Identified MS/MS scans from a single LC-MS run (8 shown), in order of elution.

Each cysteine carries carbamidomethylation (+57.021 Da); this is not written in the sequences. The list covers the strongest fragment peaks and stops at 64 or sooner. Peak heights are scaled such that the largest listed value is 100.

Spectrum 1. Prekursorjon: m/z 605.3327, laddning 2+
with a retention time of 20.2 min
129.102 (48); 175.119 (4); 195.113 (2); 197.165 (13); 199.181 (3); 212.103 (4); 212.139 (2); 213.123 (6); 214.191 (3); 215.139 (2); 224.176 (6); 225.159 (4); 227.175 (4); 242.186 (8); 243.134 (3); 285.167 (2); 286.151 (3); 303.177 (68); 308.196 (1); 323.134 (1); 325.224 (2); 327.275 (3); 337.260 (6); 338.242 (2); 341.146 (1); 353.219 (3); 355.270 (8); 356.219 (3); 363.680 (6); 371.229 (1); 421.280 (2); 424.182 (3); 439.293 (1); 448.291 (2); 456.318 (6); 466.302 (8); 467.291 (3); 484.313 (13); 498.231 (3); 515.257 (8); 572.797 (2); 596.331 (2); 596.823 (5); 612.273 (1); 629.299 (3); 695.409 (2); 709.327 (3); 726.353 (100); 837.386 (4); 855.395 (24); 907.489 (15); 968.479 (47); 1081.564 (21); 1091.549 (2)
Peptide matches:
#1 KLLEPNPDQR - almost certain, 99%
Monoisotopic mass: 1208.6513 Da | Precursor error: -0.4 ppm | Bonds covered: 8 of 9
Annotated peaks: 175.119 y1; 199.181 int(LL-CO); 212.103 int(PN); 214.191 a2; 215.139 int(LE-CO); 224.176 b2-H2O; 225.159 b2-NH3; 227.175 int(LL); 242.186 b2; 243.134 int(LE); 285.167 y2-H2O; 286.151 y2-NH3; 303.177 y2; 323.134 int(EPN-H2O); 327.275 a3; 337.260 b3-H2O; 338.242 b3-NH3; 341.146 int(EPN); 355.270 b3; 356.219 int(LLE); 363.680 y6^2; 424.182 int(PNPD); 456.318 a4; 466.302 b4-H2O; 467.291 b4-NH3; 484.313 b4; 498.231 y4-NH3; 515.257 y4; 596.331 parent-H2O^2; 596.823 parent-NH3^2; 612.273 y5-NH3; 629.299 y5; 695.409 b6; 709.327 y6-NH3; 726.353 y6; 837.386 y7-H2O; 855.395 y7; 907.489 b8; 968.479 y8; 1081.564 y9

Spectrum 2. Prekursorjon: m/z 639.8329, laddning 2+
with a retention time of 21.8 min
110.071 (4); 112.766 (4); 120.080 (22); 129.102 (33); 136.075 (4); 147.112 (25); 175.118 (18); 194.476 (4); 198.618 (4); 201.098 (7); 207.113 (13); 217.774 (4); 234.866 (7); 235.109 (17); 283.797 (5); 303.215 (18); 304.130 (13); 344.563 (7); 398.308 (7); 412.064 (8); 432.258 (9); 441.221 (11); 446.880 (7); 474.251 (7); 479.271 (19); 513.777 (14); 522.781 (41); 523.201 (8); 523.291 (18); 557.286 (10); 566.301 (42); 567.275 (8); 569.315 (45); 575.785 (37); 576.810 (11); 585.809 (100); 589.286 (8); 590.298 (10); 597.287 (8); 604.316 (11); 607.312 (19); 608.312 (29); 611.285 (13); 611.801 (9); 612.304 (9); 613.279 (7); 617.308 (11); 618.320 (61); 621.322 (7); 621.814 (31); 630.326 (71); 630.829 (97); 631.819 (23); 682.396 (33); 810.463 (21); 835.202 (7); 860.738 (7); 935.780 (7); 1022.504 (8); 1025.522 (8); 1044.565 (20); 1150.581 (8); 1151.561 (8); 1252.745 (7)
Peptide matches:
#1 FSSFQIHERK - almost certain, 99%
Monoisotopic mass: 1277.6517 Da | Precursor error: -0.3 ppm | Bonds covered: 9 of 9
Annotated peaks: 110.071 imm(H); 120.080 imm(F); 129.102 y1-H2O; 147.112 y1; 207.113 a2; 235.109 b2; 303.215 y2; 304.130 b3-H2O; 432.258 y3; 479.271 y7^2; 513.777 y8-H2O^2; 522.781 y8^2; 557.286 y9-H2O^2; 566.301 y9^2; 569.315 y4; 630.829 parent-H2O^2; 682.396 y5; 810.463 y6; 1044.565 y8

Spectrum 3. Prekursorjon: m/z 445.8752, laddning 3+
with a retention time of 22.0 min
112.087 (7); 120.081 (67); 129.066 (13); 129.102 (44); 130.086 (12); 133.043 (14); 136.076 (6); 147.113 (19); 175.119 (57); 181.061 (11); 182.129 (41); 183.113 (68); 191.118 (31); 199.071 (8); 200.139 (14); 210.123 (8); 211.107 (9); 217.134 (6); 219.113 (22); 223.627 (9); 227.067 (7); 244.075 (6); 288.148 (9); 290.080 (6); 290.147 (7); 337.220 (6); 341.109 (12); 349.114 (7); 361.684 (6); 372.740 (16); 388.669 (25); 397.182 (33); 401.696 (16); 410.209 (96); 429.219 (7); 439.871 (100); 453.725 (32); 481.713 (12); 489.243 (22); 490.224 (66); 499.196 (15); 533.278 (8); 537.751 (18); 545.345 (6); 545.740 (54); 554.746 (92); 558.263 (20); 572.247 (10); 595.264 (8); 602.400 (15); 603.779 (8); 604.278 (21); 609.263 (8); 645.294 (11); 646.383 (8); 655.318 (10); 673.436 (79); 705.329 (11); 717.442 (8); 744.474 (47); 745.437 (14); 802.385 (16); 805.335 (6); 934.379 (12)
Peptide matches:
#1 QVECPFERDR - almost certain, 99%
Monoisotopic mass: 1334.6037 Da | Precursor error: +0.0 ppm | Bonds covered: 9 of 9
Annotated peaks: 112.087 imm(R-NH3); 120.081 imm(F); 133.043 imm(C(cam)); 175.119 y1; 200.139 a2; 210.123 b2-H2O; 211.107 b2-NH3; 223.627 y3^2; 288.148 y4^2; 290.080 int(EC); 290.147 y2; 361.684 y5^2; 401.696 y6-NH3^2; 410.209 y6^2; 429.219 y3-NH3; 439.871 parent-H2O^3; 481.713 y7-NH3^2; 490.224 y7^2; 499.196 b4-H2O; 545.740 y8-H2O^2; 554.746 y8^2; 558.263 y4-NH3; 572.247 b9-H2O^2; 604.278 y9^2; 705.329 y5-NH3; 802.385 y6-NH3

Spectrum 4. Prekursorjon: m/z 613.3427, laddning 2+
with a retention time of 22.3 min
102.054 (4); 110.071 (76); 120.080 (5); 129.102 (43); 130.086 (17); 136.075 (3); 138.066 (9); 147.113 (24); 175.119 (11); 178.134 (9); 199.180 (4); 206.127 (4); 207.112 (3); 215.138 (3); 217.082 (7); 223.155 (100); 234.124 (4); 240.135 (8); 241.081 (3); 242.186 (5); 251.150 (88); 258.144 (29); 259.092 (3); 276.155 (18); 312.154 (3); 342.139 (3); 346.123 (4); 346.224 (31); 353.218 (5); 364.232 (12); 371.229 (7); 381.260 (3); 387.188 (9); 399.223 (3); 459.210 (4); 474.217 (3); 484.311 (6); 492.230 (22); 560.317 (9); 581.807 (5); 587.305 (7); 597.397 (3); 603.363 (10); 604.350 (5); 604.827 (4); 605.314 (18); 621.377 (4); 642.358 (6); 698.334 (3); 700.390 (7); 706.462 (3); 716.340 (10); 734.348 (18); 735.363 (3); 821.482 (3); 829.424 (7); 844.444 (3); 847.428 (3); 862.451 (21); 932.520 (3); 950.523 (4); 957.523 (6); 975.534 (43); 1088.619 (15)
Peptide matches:
#1 HLLKELSEEK - almost certain, 99%
Monoisotopic mass: 1224.6714 Da | Precursor error: -0.5 ppm | Bonds covered: 8 of 9
Annotated peaks: 102.054 imm(E); 110.071 imm(H); 129.102 y1-H2O; 130.086 y1-NH3; 147.113 y1; 217.082 int(SE); 223.155 a2; 241.081 int(EE-H2O); 242.186 int(LK); 251.150 b2; 258.144 y2-H2O; 259.092 int(EE); 276.155 y2; 346.123 int(SEE); 346.224 b3-H2O; 353.218 int(LKE-H2O); 364.232 b3; 371.229 int(LKE); 387.188 y3-H2O; 459.210 int(ELSE); 474.217 y4-H2O; 484.311 int(LLKE); 492.230 y4; 587.305 y5-H2O; 603.363 b5-H2O; 604.350 b5-NH3; 604.827 parent-NH3^2; 605.314 y5; 621.377 b5; 716.340 y6-H2O; 821.482 b7; 844.444 y7-H2O; 862.451 y7; 932.520 b8-H2O; 950.523 b8; 957.523 y8-H2O; 975.534 y8; 1088.619 y9

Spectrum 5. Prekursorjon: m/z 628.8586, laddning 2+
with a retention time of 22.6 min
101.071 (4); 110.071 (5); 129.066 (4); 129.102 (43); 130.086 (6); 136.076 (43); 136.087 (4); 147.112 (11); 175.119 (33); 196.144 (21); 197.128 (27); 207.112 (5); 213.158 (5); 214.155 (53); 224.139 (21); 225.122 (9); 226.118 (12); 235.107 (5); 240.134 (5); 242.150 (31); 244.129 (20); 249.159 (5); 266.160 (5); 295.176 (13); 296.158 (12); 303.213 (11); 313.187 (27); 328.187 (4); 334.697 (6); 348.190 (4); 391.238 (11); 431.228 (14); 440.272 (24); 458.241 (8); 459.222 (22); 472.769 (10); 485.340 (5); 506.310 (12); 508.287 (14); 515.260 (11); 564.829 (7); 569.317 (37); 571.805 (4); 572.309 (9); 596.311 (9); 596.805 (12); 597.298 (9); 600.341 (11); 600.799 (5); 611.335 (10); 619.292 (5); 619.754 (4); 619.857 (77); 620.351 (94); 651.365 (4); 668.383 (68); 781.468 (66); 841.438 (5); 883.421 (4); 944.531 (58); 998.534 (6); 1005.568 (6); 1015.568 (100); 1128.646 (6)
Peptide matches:
#1 QLAYLVEHKR - almost certain, 99%
Monoisotopic mass: 1255.7037 Da | Precursor error: -0.8 ppm | Bonds covered: 9 of 9
Annotated peaks: 101.071 a1; 110.071 imm(H); 136.076 imm(Y); 175.119 y1; 207.112 int(AY-CO); 213.158 int(LV); 214.155 a2; 224.139 b2-H2O; 225.122 b2-NH3; 235.107 int(AY); 242.150 b2; 266.160 int(HK); 295.176 b3-H2O; 296.158 b3-NH3; 303.213 y2; 313.187 b3; 334.697 y5^2; 348.190 int(LAY); 391.238 y6^2; 440.272 y3; 458.241 b4-H2O; 459.222 b4-NH3; 472.769 y7^2; 508.287 y8^2; 564.829 y9^2; 569.317 y4; 572.309 b5-NH3; 619.857 parent-H2O^2; 620.351 parent-NH3^2; 668.383 y5; 781.468 y6; 944.531 y7; 998.534 y8-NH3; 1015.568 y8; 1128.646 y9

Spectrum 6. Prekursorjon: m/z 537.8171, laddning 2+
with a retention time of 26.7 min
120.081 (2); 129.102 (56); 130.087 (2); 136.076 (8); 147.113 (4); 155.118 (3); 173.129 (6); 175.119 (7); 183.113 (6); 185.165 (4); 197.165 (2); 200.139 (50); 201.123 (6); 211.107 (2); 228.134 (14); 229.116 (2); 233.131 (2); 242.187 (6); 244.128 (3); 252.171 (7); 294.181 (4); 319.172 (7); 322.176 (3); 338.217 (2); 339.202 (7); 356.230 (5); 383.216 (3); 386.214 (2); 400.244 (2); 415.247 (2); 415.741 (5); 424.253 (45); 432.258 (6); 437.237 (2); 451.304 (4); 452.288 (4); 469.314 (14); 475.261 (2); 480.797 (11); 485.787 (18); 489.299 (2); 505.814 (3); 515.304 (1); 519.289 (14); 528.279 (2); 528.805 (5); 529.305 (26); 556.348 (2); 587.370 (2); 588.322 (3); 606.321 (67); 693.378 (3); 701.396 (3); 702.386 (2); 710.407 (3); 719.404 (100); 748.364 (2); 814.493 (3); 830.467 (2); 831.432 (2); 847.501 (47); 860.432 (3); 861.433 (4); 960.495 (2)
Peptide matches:
#1 NLKLSSLGSR - almost certain, 99%
Monoisotopic mass: 1073.6193 Da | Precursor error: +0.3 ppm | Bonds covered: 8 of 9
Annotated peaks: 173.129 int(LS-CO); 175.119 y1; 183.113 int(LS-H2O); 200.139 a2; 201.123 int(LS); 211.107 b2-NH3; 228.134 b2; 242.187 int(LK); 319.172 y3; 338.217 b3-H2O; 339.202 b3-NH3; 356.230 b3; 415.247 y8-H2O^2; 415.741 y8-NH3^2; 424.253 y8^2; 432.258 y4; 451.304 b4-H2O; 452.288 b4-NH3; 469.314 b4; 480.797 y9^2; 519.289 y5; 529.305 parent-NH3^2; 556.348 b5; 606.321 y6; 701.396 y7-H2O; 719.404 y7; 830.467 y8-NH3; 847.501 y8

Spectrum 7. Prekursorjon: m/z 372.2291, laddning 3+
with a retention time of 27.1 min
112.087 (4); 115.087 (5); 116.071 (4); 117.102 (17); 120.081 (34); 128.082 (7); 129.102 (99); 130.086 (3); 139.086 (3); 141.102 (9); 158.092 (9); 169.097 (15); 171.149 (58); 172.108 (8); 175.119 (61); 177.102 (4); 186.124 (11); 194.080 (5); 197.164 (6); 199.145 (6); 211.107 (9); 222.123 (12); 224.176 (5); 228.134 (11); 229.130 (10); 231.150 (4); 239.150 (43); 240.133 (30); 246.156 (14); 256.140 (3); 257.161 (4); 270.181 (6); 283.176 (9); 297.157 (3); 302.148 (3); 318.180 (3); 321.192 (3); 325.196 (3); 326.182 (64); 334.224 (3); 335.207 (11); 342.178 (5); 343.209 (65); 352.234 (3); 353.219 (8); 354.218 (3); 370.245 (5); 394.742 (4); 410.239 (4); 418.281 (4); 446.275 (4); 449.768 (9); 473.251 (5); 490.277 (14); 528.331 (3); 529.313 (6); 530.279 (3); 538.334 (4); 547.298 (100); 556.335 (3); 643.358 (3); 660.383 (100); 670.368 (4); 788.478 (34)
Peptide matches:
#1 VVQKLGFPAR - almost certain, 99%
Monoisotopic mass: 1113.6659 Da | Precursor error: -0.4 ppm | Bonds covered: 8 of 9
Annotated peaks: 112.087 imm(R-NH3); 120.081 imm(F); 141.102 int(PA-CO); 158.092 y1-NH3; 169.097 int(PA); 171.149 a2; 172.108 y3^2; 175.119 y1; 199.145 b2; 228.134 int(VQ); 229.130 y2-NH3; 246.156 y2; 257.161 int(QK); 302.148 int(GFP); 318.180 int(LGF); 325.196 y3-H2O; 326.182 y3-NH3; 343.209 y3; 370.245 int(QKL); 394.742 y7^2; 446.275 int(KLGF); 473.251 y4-NH3; 490.277 y4; 547.298 y5; 643.358 y6-NH3; 660.383 y6; 788.478 y7

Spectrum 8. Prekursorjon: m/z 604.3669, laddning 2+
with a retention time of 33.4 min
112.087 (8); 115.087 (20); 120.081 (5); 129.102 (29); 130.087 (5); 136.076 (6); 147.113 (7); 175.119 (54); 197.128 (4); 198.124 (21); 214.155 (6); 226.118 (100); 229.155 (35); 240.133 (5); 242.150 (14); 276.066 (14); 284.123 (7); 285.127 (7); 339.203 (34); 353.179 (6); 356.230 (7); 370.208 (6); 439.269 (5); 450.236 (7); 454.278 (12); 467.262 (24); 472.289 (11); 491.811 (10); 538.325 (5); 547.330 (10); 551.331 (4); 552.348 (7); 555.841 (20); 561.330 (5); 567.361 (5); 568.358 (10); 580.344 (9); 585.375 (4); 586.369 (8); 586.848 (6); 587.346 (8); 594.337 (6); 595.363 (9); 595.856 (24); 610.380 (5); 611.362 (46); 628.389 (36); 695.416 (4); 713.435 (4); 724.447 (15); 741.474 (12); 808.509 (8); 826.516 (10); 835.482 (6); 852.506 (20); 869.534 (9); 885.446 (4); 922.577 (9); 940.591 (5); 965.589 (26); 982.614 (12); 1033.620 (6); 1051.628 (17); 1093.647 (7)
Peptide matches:
#1 PQLQLPLSRR - almost certain, 99%
Monoisotopic mass: 1206.7197 Da | Precursor error: -0.4 ppm | Bonds covered: 6 of 9
Annotated peaks: 112.087 imm(R-NH3); 175.119 y1; 198.124 a2; 214.155 int(QL-CO); 226.118 b2; 242.150 int(QL); 339.203 b3; 370.208 int(QLQ); 439.269 a4; 450.236 b4-NH3; 454.278 int(PLSR); 467.262 b4; 491.811 y8^2; 547.330 y9-NH3^2; 552.348 a5; 555.841 y9^2; 580.344 b5; 595.363 parent-H2O^2; 595.856 parent-NH3^2; 610.380 y5-H2O; 611.362 y5-NH3; 628.389 y5; 724.447 y6-NH3; 741.474 y6; 852.506 y7-NH3; 869.534 y7; 965.589 y8-NH3; 982.614 y8; 1033.620 b9; 1093.647 y9-NH3

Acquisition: The sample: run type: standard. The fragments were produced by HCD. These are synthetic peptides, not a digest.